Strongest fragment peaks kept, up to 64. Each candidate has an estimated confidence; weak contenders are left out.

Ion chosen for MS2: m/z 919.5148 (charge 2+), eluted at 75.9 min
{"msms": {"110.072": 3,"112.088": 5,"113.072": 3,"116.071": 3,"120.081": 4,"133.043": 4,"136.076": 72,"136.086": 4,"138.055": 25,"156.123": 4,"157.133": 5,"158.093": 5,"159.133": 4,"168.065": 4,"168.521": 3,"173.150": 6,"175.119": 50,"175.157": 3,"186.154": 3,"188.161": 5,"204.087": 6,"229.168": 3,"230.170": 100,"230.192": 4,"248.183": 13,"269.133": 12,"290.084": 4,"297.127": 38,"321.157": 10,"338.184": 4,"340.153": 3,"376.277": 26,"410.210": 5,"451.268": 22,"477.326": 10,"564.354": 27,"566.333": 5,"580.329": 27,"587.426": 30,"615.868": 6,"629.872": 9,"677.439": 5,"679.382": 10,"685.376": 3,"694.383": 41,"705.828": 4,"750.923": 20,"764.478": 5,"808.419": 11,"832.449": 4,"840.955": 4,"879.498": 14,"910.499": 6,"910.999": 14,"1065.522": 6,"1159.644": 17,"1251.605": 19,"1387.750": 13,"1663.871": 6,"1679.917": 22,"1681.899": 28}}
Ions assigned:
175.119: y1
338.184: y2
451.268: y3
679.382: y5
808.419: y6
1065.522: y8
1251.605: y9
587.426: b1
1159.644: b5
580.329: b5 2+
629.872: b6 2+
1387.750: b7
694.383: b7 2+
750.923: b8 2+
832.449: b9 2+
158.093: y1-NH3
321.157: y2-NH3
685.376: b7-H2O 2+
910.499: precursor-H2O 2+
910.999: precursor-NH3 2+
112.088: immonium R-NH3
136.076: immonium Y
230.170: whole tag
Plausible peptides:
#1 [TMT6plex]-K[TMT6plex]WQEEVELYR | 99%
Mods: a TMT 6/10/11-plex tag on the N-terminus and a TMT 6/10/11-plex tag on K1; Molecular formula: C79[13C]8H134N18[15N]2O23; Calculated monoisotopic mass: 1837.0140 Da; Precursor mass error: +0.6 ppm; Matched intensity: 60%; From protein: Apolipoprotein A-I (APOA1, A0ABI7YH13); Protein positions: 180-189

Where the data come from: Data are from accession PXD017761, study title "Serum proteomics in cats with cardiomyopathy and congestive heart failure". The sample material stems from Felis catus. Sample details: material: serum. The digest was prepared with trypsin. Data were collected on Q Exactive.